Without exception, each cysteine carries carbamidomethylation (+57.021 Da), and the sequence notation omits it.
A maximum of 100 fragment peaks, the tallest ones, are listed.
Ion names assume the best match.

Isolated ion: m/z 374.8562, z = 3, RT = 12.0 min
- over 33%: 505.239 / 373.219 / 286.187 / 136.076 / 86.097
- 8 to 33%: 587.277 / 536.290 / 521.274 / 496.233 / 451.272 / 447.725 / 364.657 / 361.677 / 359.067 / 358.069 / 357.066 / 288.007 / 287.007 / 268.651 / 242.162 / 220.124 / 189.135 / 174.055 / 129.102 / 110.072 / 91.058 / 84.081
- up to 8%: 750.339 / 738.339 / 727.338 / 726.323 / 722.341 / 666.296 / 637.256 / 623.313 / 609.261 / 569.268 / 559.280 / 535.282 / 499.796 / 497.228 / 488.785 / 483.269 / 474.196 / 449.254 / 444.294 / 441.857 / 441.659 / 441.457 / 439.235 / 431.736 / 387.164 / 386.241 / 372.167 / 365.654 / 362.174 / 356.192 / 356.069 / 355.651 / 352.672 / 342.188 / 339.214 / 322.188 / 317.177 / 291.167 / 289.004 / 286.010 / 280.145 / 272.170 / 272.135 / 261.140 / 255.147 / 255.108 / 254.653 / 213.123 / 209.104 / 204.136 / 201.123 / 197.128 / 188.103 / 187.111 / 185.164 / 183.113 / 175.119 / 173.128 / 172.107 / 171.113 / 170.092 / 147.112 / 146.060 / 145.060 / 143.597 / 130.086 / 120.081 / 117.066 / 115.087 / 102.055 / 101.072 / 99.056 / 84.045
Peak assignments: immonium L/I 86.097, immonium Y 136.076, y2²⁺ 143.597, y1-NH3 172.107, y3²⁺ 187.111, y1 189.135, a2 201.123, internal-DR 272.135, y2 286.187, y3-NH3 356.192, y3 373.219, internal-DRD 387.164, y7²⁺ 447.725, internal-DRDS 474.196, y8-H2O²⁺ 496.233, y8²⁺ 505.239, a5 559.280, b5-H2O 569.268, b5 587.277, y5 623.313, a6 722.341, y6 738.339, b6 750.339
Matches:
#1 IDRDSYSPR[Methyl] | 99%
Mods: methylation on R9 | Theoretical neutral mass: 1121.5465 Da | Bonds covered: 8 of 8 | Source protein: Protein SCAF11 (SCAF11, Q99590) | Location: 957-965 | Order taken from the database: none

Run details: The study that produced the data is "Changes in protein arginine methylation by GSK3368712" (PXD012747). The sample was taken from Homo sapiens. The digest was prepared with trypsin. Fragmentation | HCD.